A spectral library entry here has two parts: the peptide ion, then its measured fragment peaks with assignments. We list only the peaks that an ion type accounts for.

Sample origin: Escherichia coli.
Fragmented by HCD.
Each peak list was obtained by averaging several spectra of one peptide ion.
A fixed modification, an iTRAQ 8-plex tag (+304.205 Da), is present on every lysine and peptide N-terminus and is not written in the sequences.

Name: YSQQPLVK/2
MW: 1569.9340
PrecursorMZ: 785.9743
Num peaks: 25
101.071 17 imm Q
136.076 5 imm Y
305.209 46 whole tag
310.215 8 int(PLV)
344.157 8 int(SQQ)
440.279 31 a1
441.276 5 a1 isotope
451.316 100 y1
468.274 92 b1
537.298 21 b2-H2O
550.386 29 y2
555.304 25 b2
655.370 8 a3
665.354 16 b3-H2O
683.365 44 b3
760.523 87 y4
776.957 11 precursor-H2O²⁺
777.454 18 precursor-NH3²⁺
783.425 21 a4
793.419 5 b4-H2O
811.423 92 b4
871.560 13 y5-NH3
1021.567 21 b6
1103.664 26 y7
1120.635 29 b7
Probability correct: 0.99

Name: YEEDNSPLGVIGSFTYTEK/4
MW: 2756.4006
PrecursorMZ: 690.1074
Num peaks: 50
102.056 18 imm E
129.103 11 int(GV-CO)
136.076 100 imm Y
157.098 9 int(GV)
171.113 6 int(LG)
183.150 26 int(PL-CO)
185.093 4 int(SP)
202.084 6 int(NS)
203.103 8 int(TE-CO)
211.145 15 int(PL)
213.088 4 int(TE-H2O)
221.130 3 int(FT-CO)
230.079 7 int(DN)
231.097 3 int(TE)
231.116 5 int(FT-H2O)
237.124 19 int(TY-CO)
240.135 5 int(IGS-H2O)
247.108 4 int(TY-H2O)
249.124 4 int(FT)
258.146 7 int(IGS)
259.093 6 int(EE)
265.119 9 int(TY)
268.167 29 int(PLG)
270.182 6 int(LGV)
305.210 19 whole tag
367.236 17 int(PLGV)
393.178 3 int(GSFT)
440.280 6 a1
451.317 71 y1
468.275 33 b1
480.320 5 int(PLGVI)
562.349 10 y2-H2O
580.360 38 y2
597.318 23 b2
663.398 3 y3-H2O
681.408 48 y3
726.362 14 b3
826.459 5 y4-H2O
841.388 26 b4
844.473 18 y4
927.508 3 y5-H2O
945.519 9 y5
955.431 25 b5
1014.466 7 a6
1024.453 23 b6-H2O
1042.464 35 b6
1236.635 6 y8
1252.600 3 b8
1309.628 12 b9
1408.689 5 b10
Probability correct: 0.99

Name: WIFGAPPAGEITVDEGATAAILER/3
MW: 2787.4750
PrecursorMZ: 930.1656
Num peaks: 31
102.056 13 imm E
158.093 9 y1-NH3
159.093 15 imm W
175.120 41 y1
226.120 10 int(GAP)
244.132 5 int(ATA)
266.152 14 int(APP)
287.136 3 y2-NH3
304.164 8 y2
305.211 21 whole tag
323.174 14 int(GAPP)
355.163 19 int(PAGE)
400.224 3 y3-NH3
417.249 16 y3
452.218 43 int(PPAGE)
565.300 6 int(PPAGEI)
601.373 12 y5
604.379 22 b2
672.410 14 y6
751.444 10 b3
773.457 18 y7
808.470 22 b4
844.494 11 y8
851.517 13 a5
879.507 100 b5
901.517 34 y9
1030.562 20 y10
1145.591 37 y11
1244.663 12 y12
1330.714 15 b10
1345.707 17 y13
Probability correct: 0.99

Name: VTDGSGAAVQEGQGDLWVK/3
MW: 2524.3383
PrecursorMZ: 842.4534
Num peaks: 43
101.072 25 imm Q
102.056 4 imm E
129.067 9 int(GA)
143.119 5 int(AV-CO)
159.093 28 imm W
171.115 5 int(AV)
186.089 21 int(GQ)
228.136 13 int(VQ)
230.116 6 int(QE-CO)
240.100 5 int(QE-H2O)
258.111 17 int(QE)
297.122 14 int(QEG-H2O)
300.174 5 int(LW)
301.117 6 int(QGD)
305.212 29 whole tag
315.132 12 int(QEG)
357.180 5 int(VQE)
358.139 5 int(GQGD)
376.289 4 a1
404.282 47 b1
451.319 100 y1
505.331 9 b2
550.389 60 y2
620.359 28 b3
677.381 6 b4
736.472 35 y3
764.413 10 b5
803.423 5 b6-H2O
821.436 33 b6
849.562 13 y4
864.477 8 a7
892.474 51 b7
935.517 7 a8
945.501 4 b8-H2O
963.511 86 b8
1021.607 19 y6
1034.583 5 a9
1062.581 46 b9
1190.645 17 b10
1206.684 9 y8
1319.684 10 b11
1335.731 6 y9
1376.709 4 b12
Probability correct: 0.99

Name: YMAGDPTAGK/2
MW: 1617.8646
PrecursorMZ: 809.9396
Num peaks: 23
136.076 10 imm Y
305.210 46 whole tag
375.134 2 int(MAGD)
440.279 32 a1
451.317 32 y1
468.274 97 b1
508.338 30 y2
571.322 19 a2
579.378 16 y3
599.315 40 b2
642.360 3 a3
670.350 20 b3
680.427 3 y4
727.370 10 b4
759.458 3 y5-H2O
777.476 100 y5
842.401 87 b5
892.494 3 y6
949.523 9 y7
1020.575 12 y8
1022.492 3 b7-H2O
1040.504 2 b7
1151.603 11 y9
Probability correct: 0.99